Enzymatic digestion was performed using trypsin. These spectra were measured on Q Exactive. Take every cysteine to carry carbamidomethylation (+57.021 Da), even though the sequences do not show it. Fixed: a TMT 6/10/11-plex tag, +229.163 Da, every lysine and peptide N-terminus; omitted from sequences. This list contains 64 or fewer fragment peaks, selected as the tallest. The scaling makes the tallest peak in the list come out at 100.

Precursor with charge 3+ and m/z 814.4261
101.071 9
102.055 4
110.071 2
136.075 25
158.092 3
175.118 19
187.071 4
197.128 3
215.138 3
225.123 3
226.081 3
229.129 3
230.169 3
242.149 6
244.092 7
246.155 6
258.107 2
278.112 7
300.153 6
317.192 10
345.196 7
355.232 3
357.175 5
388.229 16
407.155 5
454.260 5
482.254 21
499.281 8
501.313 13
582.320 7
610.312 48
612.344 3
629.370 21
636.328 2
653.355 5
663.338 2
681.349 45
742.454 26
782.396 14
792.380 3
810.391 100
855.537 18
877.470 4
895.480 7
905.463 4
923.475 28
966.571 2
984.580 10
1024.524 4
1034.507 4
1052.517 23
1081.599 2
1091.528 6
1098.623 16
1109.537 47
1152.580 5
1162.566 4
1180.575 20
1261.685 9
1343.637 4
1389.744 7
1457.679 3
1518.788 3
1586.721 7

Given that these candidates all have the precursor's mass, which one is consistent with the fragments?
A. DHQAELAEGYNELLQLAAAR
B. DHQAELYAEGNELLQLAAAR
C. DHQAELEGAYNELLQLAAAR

Candidate C. Compare the matched b and y ions: 22 for A, 20 for B and 25 for C.

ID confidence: 0.99
Assigned peaks: [(810.391, "b5+"), (610.312, "b3+"), (1109.537, "b8+"), (681.349, "b4+"), (923.475, "b6+"), (742.454, "y7+"), (136.075, "imm Y"), (1052.517, "b7+"), (482.254, "b2+"), (629.370, "y6+"), (1180.575, "b9+"), (175.118, "y1+"), (855.537, "y8+"), (388.229, "y4+"), (1098.623, "y10+"), (782.396, "a5+"), (501.313, "y5+"), (317.192, "y3+"), (984.580, "y9+"), (1261.685, "y11+"), (101.071, "imm Q"), (1586.721, "b12+"), (345.196, "b1+"), (244.092, "internal-NE"), (582.320, "a3+"), (278.112, "internal-YN"), (1389.744, "y13+"), (895.480, "a6+"), (246.155, "y2+"), (300.153, "internal-LEG"), (1091.528, "b8-H2O+"), (242.149, "internal-LQ"), (407.155, "internal-YNE"), (1152.580, "a9+"), (357.175, "internal-NEL"), (653.355, "a4+"), (454.260, "a2+"), (102.055, "imm E"), (187.071, "internal-EG"), (1343.637, "b10+"), (1162.566, "b9-H2O+"), (1034.507, "b7-H2O+"), (905.463, "b6-H2O+"), (1024.524, "a7+"), (612.344, "y6-NH3+"), (1457.679, "b11+"), (792.380, "b5-H2O+"), (229.129, "y2-NH3+"), (158.092, "y1-NH3+"), (1518.788, "y14+"), (226.081, "internal-NE-H2O"), (355.232, "internal-LLQ"), (230.169, "intact tag"), (966.571, "y9-H2O+"), (1081.599, "y10-NH3+"), (258.107, "internal-EGA"), (663.338, "b4-H2O+"), (110.071, "imm H")]